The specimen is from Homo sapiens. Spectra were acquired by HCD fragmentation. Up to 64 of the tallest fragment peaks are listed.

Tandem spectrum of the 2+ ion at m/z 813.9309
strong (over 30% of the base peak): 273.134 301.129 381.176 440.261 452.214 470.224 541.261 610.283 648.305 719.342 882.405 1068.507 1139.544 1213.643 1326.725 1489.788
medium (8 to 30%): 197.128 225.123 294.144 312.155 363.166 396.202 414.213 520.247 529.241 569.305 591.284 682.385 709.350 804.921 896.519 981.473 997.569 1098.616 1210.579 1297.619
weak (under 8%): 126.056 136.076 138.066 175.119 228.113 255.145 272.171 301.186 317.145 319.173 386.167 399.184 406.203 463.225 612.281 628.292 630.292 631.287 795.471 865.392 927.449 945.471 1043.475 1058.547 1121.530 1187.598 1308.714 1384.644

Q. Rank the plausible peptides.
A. HYLDTTTLIEPAPR (confident)

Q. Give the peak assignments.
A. 175.12 y1, 272.17 y2, 440.26 y4, 569.31 y5, 682.39 y6, 795.47 y7, 896.52 y8, 997.57 y9, 1098.62 y10, 1213.64 y11, 1326.73 y12, 1489.79 y13, 301.13 b2, 414.21 b3, 529.24 b4, 630.29 b5, 945.47 b8, 1058.55 b9, 1187.60 b10, 255.15 y2-NH3, 1308.71 y12-H2O, 396.20 b3-H2O, 612.28 b5-H2O, 927.45 b8-H2O, 273.13 a2, 804.92 precursor-H2O^2+, 136.08 imm(Y)

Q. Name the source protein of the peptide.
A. Crk-like protein (CRKL, P46109), residues 91 to 104.

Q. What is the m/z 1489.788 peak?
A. The peak at m/z 1489.788 is y13: the last 13 residues (YLDTTTLIEPAPR), charge 1+.